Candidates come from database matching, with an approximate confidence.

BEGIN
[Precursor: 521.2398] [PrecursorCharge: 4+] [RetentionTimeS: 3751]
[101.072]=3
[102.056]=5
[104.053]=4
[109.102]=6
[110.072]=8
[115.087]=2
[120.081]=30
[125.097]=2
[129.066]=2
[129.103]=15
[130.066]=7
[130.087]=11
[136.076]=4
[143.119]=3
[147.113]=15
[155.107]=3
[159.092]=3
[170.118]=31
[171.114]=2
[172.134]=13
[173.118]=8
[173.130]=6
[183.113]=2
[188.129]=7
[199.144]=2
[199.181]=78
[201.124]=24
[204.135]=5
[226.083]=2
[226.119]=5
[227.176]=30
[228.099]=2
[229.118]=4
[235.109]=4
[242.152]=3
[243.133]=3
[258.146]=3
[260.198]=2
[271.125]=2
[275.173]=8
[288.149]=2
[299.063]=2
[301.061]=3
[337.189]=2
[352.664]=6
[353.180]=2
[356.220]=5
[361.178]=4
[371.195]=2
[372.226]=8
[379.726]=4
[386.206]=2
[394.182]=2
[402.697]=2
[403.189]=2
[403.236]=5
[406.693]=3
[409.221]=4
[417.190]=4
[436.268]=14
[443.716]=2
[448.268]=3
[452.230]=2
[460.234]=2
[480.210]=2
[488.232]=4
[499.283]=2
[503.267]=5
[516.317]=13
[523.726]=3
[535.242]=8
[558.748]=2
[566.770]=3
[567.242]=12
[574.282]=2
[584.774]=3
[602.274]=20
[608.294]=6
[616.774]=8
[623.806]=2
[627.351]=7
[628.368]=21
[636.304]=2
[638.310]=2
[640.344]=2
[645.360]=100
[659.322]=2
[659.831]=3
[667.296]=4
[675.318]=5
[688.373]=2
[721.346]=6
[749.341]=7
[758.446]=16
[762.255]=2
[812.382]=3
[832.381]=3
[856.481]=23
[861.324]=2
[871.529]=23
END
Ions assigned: 101.07: immonium Q, 102.06: immonium E, 104.05: immonium M, 110.07: immonium H, 120.08: immonium F, 129.10: y1-H2O, 130.09: y1-NH3, 147.11: y1, 258.15: y2-NH3, 271.13: b2-NH3, 275.17: y2, 288.15: b2, 372.23: y3, 406.69: y7^2+, 417.19: b3, 460.23: a4, 480.21: y8^2+, 488.23: b4, 503.27: y4, 523.73: y9^2+, 535.24: y10-CH4SO^2+, 567.24: y10^2+, 574.28: a5, 584.77: y11-CH4SO^2+, 602.27: b5, 616.77: y11^2+, 667.30: y12^2+, 675.32: y6, 721.35: a6, 749.34: b6, 812.38: y7, 832.38: b7-H2O
ID: MREANFTVSSM[Oxidation]HGDMPQK
Estimated probability: 99%
Next best: none
PTMs: oxidation on M11 | Elemental formula: C85H136N26O29S3 | Monoisotopic mass: 2080.9129 Da | Matched intensity: 27% | Backbone bonds with an ion: 15 of 17

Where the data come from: Sampled organism(s): Homo sapiens. Recorded for this sample: method: Q Exactive, LC-MS/MS. The protease here was trypsin. Fragmentation by HCD.